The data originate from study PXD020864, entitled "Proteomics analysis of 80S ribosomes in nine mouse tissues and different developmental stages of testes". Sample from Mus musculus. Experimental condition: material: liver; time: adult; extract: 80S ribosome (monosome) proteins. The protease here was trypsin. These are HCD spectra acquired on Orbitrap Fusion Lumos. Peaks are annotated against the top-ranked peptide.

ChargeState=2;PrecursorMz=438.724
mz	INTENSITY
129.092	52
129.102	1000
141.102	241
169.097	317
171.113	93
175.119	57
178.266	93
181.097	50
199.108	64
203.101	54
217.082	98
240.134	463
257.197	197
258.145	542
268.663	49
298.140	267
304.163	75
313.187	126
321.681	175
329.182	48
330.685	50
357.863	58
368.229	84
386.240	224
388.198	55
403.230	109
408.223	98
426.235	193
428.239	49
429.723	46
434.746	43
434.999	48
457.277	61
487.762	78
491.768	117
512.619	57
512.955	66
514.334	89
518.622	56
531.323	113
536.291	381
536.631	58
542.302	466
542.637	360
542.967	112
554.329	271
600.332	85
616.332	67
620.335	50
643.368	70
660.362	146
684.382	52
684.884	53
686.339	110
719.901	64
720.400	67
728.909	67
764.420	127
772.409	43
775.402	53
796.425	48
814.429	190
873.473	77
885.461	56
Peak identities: {"y(1) +R": 175.12, "y(2) +E": 304.16, "y(3) +V": 403.23, "y(4) +K": 531.32, "y(5) +E": 660.36, "y(5)^2+": 330.69, "y(6) +D": 775.40, "y(6)^2+": 388.20, "b(2) +TD": 217.08, "y(5)-18^2+": 321.68, "prec-18^2+": 429.72}
Best hit: TDEKVER, probability 90%
Mods: none
Share of listed intensity explained: 11%
Species: Mus musculus
Precursor neutral mass: 875.433 Da
Order taken from the database: none